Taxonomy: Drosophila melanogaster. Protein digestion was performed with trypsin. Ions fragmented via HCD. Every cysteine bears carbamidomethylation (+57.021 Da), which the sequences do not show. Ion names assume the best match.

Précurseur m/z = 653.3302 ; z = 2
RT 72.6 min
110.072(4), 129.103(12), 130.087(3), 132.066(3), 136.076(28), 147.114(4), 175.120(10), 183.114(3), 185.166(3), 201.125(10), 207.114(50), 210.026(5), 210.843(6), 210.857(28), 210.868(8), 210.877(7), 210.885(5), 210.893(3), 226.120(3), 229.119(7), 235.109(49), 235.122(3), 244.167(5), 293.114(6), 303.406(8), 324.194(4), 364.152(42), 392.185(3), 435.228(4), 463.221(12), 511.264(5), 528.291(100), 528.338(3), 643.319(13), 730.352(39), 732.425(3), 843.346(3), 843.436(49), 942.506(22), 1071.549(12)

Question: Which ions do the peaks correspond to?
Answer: y1 +R at 175.120, y4 +PQQ at 528.291, y5 +D at 643.319, y6 +S at 730.352, y7 +L at 843.436, y8 +V at 942.506, y9 +E at 1071.549, b2 +AY at 235.109, b3 +E at 364.152, b4 +V at 463.221, y4-NH3 at 511.264, a2 at 207.114, a4 at 435.228, int(LS-H2O) at 183.114, int(LS) at 201.125, int(PQ) at 226.120, int(EV) at 229.119, int(YE) at 293.114, int(YEV) at 392.185, immonium Y at 136.076

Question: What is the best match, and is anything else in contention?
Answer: AYEVLSDPQQR, probability 0.99